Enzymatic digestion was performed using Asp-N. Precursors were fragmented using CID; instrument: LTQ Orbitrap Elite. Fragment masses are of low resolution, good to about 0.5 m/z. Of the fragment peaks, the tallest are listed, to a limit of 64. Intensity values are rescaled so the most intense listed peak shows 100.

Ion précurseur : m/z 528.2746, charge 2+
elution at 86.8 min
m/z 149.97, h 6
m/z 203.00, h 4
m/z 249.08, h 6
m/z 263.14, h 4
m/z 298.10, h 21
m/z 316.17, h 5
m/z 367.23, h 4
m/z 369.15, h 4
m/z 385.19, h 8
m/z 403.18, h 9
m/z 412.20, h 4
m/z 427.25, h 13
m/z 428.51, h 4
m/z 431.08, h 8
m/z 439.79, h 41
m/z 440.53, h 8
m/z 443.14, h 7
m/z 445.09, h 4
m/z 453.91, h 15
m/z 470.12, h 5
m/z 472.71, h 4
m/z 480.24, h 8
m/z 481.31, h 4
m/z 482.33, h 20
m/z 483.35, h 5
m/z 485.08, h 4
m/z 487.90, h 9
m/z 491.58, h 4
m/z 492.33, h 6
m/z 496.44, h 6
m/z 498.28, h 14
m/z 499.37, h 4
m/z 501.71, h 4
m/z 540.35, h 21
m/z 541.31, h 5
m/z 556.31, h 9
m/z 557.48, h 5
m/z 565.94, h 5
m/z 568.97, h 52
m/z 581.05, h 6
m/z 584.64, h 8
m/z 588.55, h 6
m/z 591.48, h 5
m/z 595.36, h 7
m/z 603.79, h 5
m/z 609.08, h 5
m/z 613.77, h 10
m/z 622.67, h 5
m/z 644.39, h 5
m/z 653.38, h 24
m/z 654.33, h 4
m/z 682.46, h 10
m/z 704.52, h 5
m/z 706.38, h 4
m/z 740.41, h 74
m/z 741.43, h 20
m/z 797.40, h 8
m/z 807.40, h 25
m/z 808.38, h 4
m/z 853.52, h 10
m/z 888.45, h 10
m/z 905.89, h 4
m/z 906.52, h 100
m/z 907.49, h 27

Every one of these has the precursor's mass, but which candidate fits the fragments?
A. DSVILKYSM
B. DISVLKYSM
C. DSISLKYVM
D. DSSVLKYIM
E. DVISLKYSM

C.

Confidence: 99%
Fragment ions:
b8	906.52
y6	740.41
b8 isotope	907.49
b7	807.40
y5	653.38
y4	540.35
b3-H2O	298.10
y6 isotope	741.43
b8^2+	453.91
b5-H2O	498.28
y7^2+	427.25
y7	853.52
b8-H2O	888.45
b4	403.18
b4-H2O	385.19
y2	249.08
b6	644.39
b3	316.17
y4 isotope	541.31
b7 isotope	808.38
y5 isotope	654.33
b5-H2O isotope	499.37
b2	203.00
y3	412.20